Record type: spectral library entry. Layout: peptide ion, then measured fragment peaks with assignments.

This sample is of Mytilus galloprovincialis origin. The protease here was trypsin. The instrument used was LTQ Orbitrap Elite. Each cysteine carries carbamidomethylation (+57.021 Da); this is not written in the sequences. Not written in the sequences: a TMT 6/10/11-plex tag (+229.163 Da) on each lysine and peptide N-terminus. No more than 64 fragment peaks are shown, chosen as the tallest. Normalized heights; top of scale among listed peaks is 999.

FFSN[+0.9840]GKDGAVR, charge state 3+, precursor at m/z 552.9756
110.071; 74
116.071; 43
120.081; 268 [imm F]
158.093; 72 [y1-NH3]
173.149; 40
175.119; 484 [y1]
186.153; 52
188.160; 91
191.118; 28
193.118; 29
229.167; 31
230.170; 768 [tag ion]
248.181; 57
253.242; 515
253.254; 643
255.248; 945
255.261; 939
257.161; 86 [y2-NH3]
259.261; 671
259.274; 604
261.269; 999
315.259; 37
330.270; 30
343.253; 43
349.244; 127 [a1]
351.312; 42
376.275; 77
377.238; 226 [b1]
402.246; 551 [y4]
496.308; 29 [a2]
517.273; 32 [y5]
523.792; 31 [y8++]
524.306; 125 [b2]
530.314; 115 [internal N[+0.9840]GK]
611.337; 76 [b3]
628.338; 44 [b7++]
629.351; 66
640.839; 29 [y10++]
645.339; 28 [internal N[+0.9840]GKD]
656.847; 31 [b8++]
658.371; 70
726.367; 220 [b4]
745.402; 36
750.394; 85
756.392; 46
759.403; 49
762.451; 28
773.428; 144
775.428; 58
776.435; 193
800.405; 67
931.544; 348 [y7]
947.573; 30
949.586; 54
1046.572; 37 [y8]
1116.572; 35 [y9-NH3]
1280.656; 28 [y10]
1324.619; 43
1340.638; 84
1342.632; 40
1344.643; 32
1345.656; 104
1355.735; 144
1500.789; 135
Confidence in the match: firm, 99%

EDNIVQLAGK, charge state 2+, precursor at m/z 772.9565
110.071; 43
159.092; 31
173.150; 34
175.156; 32
186.153; 48
214.155; 25
228.134; 46
230.078; 29
230.170; 681 [tag ion]
242.150; 30 [internal LAG]
251.248; 447
253.241; 600
255.249; 999
255.261; 776
257.255; 652
259.262; 454
259.274; 881
287.192; 34
301.206; 23
331.217; 123 [a1]
343.159; 26 [internal DNI]
346.208; 22
351.311; 53
359.213; 121 [b1]
375.312; 80
376.238; 22
376.276; 218 [y1]
402.254; 36
418.248; 21
433.297; 157 [y2]
446.244; 28 [a2]
474.239; 272 [b2]
491.267; 23
504.334; 114 [y3]
546.307; 53
560.286; 100 [a3]
574.302; 133
588.283; 384 [b3]
617.419; 88 [y4]
659.390; 24
673.371; 305 [a4]
687.384; 41
701.367; 280 [b4]
728.443; 25
731.480; 33
745.476; 128 [y5]
800.436; 177 [b5]
815.446; 92
817.456; 31
844.545; 115 [y6]
859.542; 21
900.489; 48
928.488; 177 [b6]
972.621; 37
1041.578; 41 [b7]
1112.601; 36
1235.795; 82
1315.718; 29
1364.728; 22
1369.741; 27
1371.721; 24
1387.758; 30
1390.779; 31
1544.916; 55
Confidence in the match: firm, 99%